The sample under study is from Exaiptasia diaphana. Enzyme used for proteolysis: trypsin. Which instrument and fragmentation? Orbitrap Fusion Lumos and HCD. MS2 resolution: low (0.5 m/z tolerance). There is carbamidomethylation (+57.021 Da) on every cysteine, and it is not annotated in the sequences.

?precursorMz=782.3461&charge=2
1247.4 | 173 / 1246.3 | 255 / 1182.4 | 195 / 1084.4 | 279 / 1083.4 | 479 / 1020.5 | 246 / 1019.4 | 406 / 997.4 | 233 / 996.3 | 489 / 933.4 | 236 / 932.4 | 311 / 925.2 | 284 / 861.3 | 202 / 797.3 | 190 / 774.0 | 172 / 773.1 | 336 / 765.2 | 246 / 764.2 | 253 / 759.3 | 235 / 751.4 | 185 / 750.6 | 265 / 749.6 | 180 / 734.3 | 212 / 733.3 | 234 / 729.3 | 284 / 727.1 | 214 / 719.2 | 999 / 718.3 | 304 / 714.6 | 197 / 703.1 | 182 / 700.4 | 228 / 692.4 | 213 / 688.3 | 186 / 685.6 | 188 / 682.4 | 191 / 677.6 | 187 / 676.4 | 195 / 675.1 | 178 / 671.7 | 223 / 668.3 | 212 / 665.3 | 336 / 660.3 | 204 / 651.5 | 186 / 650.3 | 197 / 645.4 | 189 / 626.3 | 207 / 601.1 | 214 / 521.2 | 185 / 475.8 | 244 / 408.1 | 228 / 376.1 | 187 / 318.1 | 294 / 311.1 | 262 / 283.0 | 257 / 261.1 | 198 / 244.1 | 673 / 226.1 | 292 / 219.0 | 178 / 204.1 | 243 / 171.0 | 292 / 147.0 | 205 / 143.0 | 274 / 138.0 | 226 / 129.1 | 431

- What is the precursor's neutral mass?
  Applying (m/z − 1.00728) × 2 yields 1562.678 Da.

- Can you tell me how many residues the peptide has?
  13 residues long.

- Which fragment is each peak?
  147.0 → y1 +K
244.1 → y2 +P
521.2 → y4 +NY
650.3 → y5 +E
797.3 → y6 +M[+15.9949]
925.2 → y7 +Q
996.3 → y8 +A
1083.4 → y9 +S
1246.3 → y10 +Y
171.0 → b2 +VA
318.1 → b3 +M[+15.9949]
129.1 → y1-H2O
226.1 → y2-H2O
143.0 → a2
773.1 → prec-H2O++
997.4 → y8 13C
1084.4 → y9 13C
1247.4 → y10 13C

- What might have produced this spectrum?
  {"VAM[+15.9949]YSAQM[+15.9949]ENYPK": "99%"}

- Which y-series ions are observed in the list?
  y1, y2, y4, y5, y6, y7, y8, y9 and y10.

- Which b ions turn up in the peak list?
  b2 and b3.

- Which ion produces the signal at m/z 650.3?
  The peak at m/z 650.3 belongs to y5, i.e. the last 5 residues (ENYPK), charge 1+.

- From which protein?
  Alpha-soluble NSF attachment protein (A0A913Y4U7), residues 166 to 178.